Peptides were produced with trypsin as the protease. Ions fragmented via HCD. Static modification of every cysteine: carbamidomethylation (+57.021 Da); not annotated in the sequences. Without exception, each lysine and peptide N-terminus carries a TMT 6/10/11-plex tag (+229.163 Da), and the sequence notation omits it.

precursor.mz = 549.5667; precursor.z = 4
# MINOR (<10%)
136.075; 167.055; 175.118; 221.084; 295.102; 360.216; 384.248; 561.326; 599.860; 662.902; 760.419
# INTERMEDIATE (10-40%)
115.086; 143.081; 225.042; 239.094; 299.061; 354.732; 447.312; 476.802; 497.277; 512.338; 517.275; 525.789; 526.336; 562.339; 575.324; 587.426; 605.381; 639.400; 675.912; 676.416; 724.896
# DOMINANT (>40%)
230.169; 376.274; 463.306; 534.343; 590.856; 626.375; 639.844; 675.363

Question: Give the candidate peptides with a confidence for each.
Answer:
#1 KPS(ph)AAGVEAVAAAASK, probability 0.99

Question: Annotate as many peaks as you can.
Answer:
| m/z | ion |
|---|---|
| 376.274 | y1 |
| 463.306 | y2 |
| 534.343 | y3 |
| 605.381 | y4 |
| 676.416 | y5 |
| 587.426 | b1 |
| 497.277 | b5^2 |
| 525.789 | b6^2 |
| 575.324 | b7^2 |
| 639.844 | b8^2 |
| 675.363 | b9^2 |
| 724.896 | b10^2 |
| 760.419 | b11^2 |
| 476.802 | b6-H3PO4^2 |
| 517.275 | b6-NH3^2 |
| 526.336 | b7-H3PO4^2 |
| 590.856 | b8-H3PO4^2 |
| 626.375 | b9-H3PO4^2 |
| 675.912 | b10-H3PO4^2 |
| 115.086 | internal-AA-CO |
| 143.081 | internal-AA |
| 230.169 | intact tag |